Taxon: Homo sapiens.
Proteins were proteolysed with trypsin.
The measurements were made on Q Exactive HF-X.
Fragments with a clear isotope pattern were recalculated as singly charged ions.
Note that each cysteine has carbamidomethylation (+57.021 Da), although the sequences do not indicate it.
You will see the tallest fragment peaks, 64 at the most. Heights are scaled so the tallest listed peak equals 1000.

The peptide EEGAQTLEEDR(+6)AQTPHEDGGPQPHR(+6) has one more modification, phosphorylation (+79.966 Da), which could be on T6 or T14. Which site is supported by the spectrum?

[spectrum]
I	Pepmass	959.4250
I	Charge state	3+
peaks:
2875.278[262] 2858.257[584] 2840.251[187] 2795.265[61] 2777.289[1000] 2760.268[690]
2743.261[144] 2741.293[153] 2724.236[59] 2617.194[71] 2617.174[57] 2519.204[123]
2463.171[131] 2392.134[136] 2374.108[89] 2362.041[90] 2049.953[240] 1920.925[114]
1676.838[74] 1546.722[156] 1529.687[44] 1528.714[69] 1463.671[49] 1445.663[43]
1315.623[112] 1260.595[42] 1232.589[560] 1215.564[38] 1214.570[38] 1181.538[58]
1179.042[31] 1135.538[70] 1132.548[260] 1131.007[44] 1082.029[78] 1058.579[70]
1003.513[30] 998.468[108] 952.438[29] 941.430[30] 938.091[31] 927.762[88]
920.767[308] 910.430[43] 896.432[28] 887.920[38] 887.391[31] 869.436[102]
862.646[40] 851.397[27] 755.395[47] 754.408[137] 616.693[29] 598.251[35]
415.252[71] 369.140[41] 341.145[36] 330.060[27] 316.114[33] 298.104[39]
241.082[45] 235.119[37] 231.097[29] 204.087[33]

The evidence from y15++ at 887.920, y19++ at 1131.007 and b13 at 1463.671 fits T14 and not T6. The modified site is T14, giving EEGAQTLEEDR(+6)AQT(ph)PHEDGGPQPHR(+6).

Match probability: 0.99
Peak labels: 415.252 [y3] | 754.408 [y7] | 869.436 [y8] | 998.468 [y9] | 1135.538 [y10] | 1232.589 [y11] | 887.920 [y15++] | 1131.007 [y19++] | 2362.041 [y20] | 1181.538 [y20++] | 316.114 [b3] | 1463.671 [b13] | 1214.570 [y11-H2O] | 1215.564 [y11-NH3] | 1315.623 [y12-H3PO4] | 1676.838 [y15-H3PO4] | 896.432 [y16-H3PO4++] | 1920.925 [y17-H3PO4] | 2049.953 [y18-H3PO4] | 1082.029 [y19-H3PO4++] | 1132.548 [y20-H3PO4++] | 2392.134 [y21-H3PO4] | 2463.171 [y22-H3PO4] | 1260.595 [y23-H3PO4++] | 241.082 [b2-H2O] | 298.104 [b3-H2O] | 369.140 [b4-H2O] | 598.251 [b6-H2O] | 1445.663 [b13-H2O] | 1546.722 [b14-H3PO4] | 231.097 [a2] | 235.119 [int(PH)]